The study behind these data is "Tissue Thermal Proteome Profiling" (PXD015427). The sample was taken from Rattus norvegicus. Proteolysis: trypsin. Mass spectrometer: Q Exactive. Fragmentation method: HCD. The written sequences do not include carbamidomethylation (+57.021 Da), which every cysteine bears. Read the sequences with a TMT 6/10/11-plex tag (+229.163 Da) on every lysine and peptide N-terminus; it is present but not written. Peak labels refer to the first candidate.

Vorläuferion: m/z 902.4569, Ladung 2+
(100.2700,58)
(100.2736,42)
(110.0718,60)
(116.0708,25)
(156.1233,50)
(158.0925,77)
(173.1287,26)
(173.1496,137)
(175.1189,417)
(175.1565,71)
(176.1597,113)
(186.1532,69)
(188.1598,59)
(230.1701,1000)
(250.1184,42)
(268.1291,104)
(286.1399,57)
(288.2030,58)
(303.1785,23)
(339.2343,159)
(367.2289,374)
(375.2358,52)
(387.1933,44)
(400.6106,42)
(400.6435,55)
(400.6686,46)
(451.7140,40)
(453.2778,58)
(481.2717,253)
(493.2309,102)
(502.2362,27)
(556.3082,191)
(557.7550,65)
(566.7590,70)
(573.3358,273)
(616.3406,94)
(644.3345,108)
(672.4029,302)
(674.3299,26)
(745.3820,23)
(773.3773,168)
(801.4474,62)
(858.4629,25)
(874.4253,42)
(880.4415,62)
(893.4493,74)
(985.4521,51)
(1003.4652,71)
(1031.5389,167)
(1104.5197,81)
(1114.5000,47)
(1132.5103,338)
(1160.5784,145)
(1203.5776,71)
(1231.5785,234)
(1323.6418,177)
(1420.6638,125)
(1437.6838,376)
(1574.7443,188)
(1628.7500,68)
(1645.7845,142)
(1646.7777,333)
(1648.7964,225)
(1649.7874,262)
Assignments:
175.1189	y1 +R
288.2030	y2 +L
375.2358	y3 +S
573.3358	y5 +PT
672.4029	y6 +V
801.4474	y7 +E
1031.5389	y9 +ET
1160.5784	y10 +E
1323.6418	y11 +Y
1437.6838	y12 +N
367.2289	b1 +H
481.2717	b2 +N
644.3345	b3 +Y
773.3773	b4 +E
1003.4652	b6 +ET
502.2362	b6^2
1132.5103	b7 +E
566.7590	b7^2
1231.5785	b8 +V
158.0925	y1-NH3
556.3082	y5-NH3
1420.6638	y12-NH3
985.4521	b6-H2O
493.2309	b6-H2O^2
1114.5000	b7-H2O
557.7550	b7-H2O^2
339.2343	a1
453.2778	a2
616.3406	a3
745.3820	a4
1104.5197	a7
1203.5776	a8
893.4493	parent-H2O^2
268.1291	int. PTS-H2O
286.1399	int. PTS
110.0718	imm(H)
230.1701	tag ion
Suggested sequence: HNYEETEVPTSLR
Certainty: 0.99
Modifications: only the fixed ones
Monoisotopic mass: 1802.9002 Da
Precursor error: -0.5 ppm
Matched intensity: 72%
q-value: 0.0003
Observed mass: 1802.899 Da
Order taken from the database: E5-T6, P9-T10